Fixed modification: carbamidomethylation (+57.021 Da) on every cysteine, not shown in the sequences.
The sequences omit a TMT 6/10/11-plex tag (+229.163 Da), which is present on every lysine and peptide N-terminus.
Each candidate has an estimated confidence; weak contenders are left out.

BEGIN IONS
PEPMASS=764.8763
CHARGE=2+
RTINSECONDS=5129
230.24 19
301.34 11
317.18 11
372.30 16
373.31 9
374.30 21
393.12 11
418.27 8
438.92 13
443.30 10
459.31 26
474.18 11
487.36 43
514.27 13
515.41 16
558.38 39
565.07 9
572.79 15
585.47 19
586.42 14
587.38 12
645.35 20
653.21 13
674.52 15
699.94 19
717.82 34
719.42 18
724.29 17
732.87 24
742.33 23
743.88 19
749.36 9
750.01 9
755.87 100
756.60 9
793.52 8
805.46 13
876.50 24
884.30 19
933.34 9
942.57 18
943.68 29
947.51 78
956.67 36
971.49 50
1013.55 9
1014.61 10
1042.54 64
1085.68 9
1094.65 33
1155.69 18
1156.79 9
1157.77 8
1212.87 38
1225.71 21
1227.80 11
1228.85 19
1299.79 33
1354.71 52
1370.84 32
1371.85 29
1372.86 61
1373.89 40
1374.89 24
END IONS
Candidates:
  SGIASCAAFMER (prob. 99%)
PTMs: only the fixed ones; Formula: C61[13C]4H106N17[15N]O20S2; Precursor error: +0.2 ppm; Explained intensity: 45%; Bonds covered: 11 of 11; Protein match: Adaptor protein complex 4 (AP-4) (PAPYR_6594, A0ABQ8UIN5); Protein positions: 540-551; Taxon: Paratrimastix pyriformis; Neutral mass: 1527.738 Da; Residues the ladder does not order: none
Fragment matches: 724.29 = y6; 884.30 = y7; 971.49 = y8; 1042.54 = y9; 1155.69 = y10; 317.18 = b1; 374.30 = b2; 487.36 = b3; 558.38 = b4; 645.35 = b5; 805.46 = b6; 876.50 = b7; 947.51 = b8; 1094.65 = b9; 1225.71 = b10; 1354.71 = b11; 418.27 = y3-NH3; 459.31 = a3; 755.87 = prec-H2O²⁺; 1156.79 = y10 isotope

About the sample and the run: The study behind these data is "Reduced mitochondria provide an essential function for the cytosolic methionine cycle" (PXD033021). The origin of the sample is Paratrimastix pyriformis. Sample details: material: cells; tmt channels: differential centrifugation subcellular fractions (LOPIT). The protease here was trypsin. Instrument: Orbitrap Fusion (fragmentation by CID). Fragment m/z values are accurate only to about 0.5.